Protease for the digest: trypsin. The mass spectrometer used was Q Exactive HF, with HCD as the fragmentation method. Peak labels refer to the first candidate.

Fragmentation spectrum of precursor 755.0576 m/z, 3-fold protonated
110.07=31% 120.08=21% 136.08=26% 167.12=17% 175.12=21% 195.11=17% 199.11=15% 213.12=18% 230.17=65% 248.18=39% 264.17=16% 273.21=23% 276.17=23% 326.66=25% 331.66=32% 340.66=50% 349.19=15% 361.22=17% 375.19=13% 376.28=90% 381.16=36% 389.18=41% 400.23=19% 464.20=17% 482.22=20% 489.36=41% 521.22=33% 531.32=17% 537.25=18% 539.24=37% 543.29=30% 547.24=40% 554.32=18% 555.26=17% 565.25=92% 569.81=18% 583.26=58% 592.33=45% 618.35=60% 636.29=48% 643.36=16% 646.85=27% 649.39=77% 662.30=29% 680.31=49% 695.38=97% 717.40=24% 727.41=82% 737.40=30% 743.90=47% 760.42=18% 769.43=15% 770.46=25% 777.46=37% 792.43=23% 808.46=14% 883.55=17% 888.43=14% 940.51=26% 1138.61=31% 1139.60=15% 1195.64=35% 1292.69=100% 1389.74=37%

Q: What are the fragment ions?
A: 136.08 imm. Y, 167.12 int. PP-CO, 195.11 int. PP, 199.11 int. TP, 230.17 tag ion, 349.19 int. PPPG, 376.28 y1, 381.16 b1, 464.20 b2-H2O, 482.22 b2, 489.36 y2, 543.29 int. PPPPPG, 565.25 b3-H2O, 569.81 y7(2+), 583.26 b3, 646.85 y9(2+), 649.39 y3, 662.30 b4-H2O, 680.31 b4, 695.38 y10(2+), 743.90 y11(2+), 760.42 y4-NH3, 792.43 y12(2+), 940.51 y5, 1138.61 y7, 1195.64 y8, 1292.69 y9, 1389.74 y10

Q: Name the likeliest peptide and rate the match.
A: (tmt)-C(triox)TTPPPPPGPTYQC(cam)LK(tmt) (confidence 90%)

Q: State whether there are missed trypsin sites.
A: No missed sites.

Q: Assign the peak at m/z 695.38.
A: The m/z 695.38 peak is y10(2+), meaning the last 10 residues (PPGPTYQCLK), charge 2+.

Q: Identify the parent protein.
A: Plasminogen (Plg, Q01177), residues 262 to 277.

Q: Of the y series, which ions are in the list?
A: y1, y2, y3, y5, y7, y8, y9, y10, y11 and y12.